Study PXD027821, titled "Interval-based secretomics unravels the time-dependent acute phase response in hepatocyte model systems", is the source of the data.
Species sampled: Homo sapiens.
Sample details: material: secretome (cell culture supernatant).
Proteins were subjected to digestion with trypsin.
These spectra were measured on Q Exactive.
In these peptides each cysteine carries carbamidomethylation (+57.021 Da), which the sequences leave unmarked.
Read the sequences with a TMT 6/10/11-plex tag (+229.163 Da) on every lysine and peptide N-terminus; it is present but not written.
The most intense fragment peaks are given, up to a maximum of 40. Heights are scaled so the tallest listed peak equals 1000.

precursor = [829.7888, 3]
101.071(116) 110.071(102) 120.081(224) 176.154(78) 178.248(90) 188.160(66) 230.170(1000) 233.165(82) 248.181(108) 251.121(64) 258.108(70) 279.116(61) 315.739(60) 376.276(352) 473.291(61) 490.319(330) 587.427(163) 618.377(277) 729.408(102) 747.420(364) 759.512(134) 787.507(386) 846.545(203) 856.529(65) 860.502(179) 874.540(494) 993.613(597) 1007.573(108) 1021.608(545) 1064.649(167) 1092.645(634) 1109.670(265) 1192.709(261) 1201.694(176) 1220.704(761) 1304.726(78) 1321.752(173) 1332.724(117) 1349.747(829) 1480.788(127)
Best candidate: KAESFAQEMFIEQNK (99%)
Mods: only the fixed ones
Chemical formula: C103[13C]12H182N23[15N]3O32S
Calculated mass: 2486.3448 Da
Precursor mass error: -0.1 ppm
Cleavages seen: 13 of 14
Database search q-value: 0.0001
Protein match: Shootin-1 (SHTN1, A0MZ66)
Protein's organism: Homo sapiens
Measured neutral mass: 2486.345 Da
Residues the ladder does not order: A2-E3
Interpreted peaks: 101.071 = imm Q, 120.081 = imm F, 230.170 = whole tag, 251.121 = internal MF-CO, 258.108 = internal QE, 279.116 = internal MF, 376.276 = y1, 473.291 = y2-NH3, 490.319 = y2, 587.427 = b1, 618.377 = y3, 729.408 = y4-H2O, 747.420 = y4, 759.512 = a3, 787.507 = b3, 846.545 = a4, 856.529 = b4-H2O, 860.502 = y5, 874.540 = b4, 993.613 = a5, 1007.573 = y6, 1021.608 = b5, 1064.649 = a6, 1092.645 = b6, 1192.709 = a7, 1220.704 = b7, 1321.752 = a8, 1332.724 = b8-NH3, 1349.747 = b8, 1480.788 = b9